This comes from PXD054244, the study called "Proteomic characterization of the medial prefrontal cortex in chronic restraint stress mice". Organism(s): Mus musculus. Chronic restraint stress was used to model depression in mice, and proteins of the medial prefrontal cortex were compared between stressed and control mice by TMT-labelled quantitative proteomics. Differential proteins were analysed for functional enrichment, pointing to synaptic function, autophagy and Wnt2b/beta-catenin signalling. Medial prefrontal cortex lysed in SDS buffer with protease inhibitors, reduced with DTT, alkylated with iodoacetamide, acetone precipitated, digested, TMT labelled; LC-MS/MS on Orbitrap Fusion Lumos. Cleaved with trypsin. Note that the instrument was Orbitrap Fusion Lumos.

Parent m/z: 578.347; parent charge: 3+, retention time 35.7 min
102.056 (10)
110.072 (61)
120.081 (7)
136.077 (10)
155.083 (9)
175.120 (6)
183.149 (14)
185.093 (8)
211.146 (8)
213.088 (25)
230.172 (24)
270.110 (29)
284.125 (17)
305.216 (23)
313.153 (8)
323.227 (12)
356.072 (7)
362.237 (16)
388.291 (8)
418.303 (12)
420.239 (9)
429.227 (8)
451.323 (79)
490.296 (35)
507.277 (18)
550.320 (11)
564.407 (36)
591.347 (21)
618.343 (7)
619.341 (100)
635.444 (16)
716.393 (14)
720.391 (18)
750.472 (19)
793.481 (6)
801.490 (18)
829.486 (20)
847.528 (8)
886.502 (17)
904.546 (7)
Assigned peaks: 102.06 imm. E; 155.08 int GP; 183.15 int PL-28; 185.09 int PD-28; 211.15 int PL; 213.09 int PD; 270.11 int GPD; 284.13 int PDA; 305.22 whole tag; 362.24 b1; 451.32 y1; 490.30 b2; 564.41 y2; 591.35 a3; 619.34 b3; 635.44 y3; 716.39 b4; 750.47 y4; 829.49 b5; 847.53 y5; 886.50 b6; 904.55 y6
Plausible peptides: {"[TMTpro]-GQEPLGPDALK[TMTpro]": "90%"}
Mods: a TMTpro tag on the N-terminus and a TMTpro tag on K11
Intensity explained: 68%
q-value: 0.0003
Protein: Ribosome quality control complex subunit TCF25 (Tcf25, Q8R3L2)
Residues: 15-25
Species: Mus musculus
Observed mass: 1732.019 Da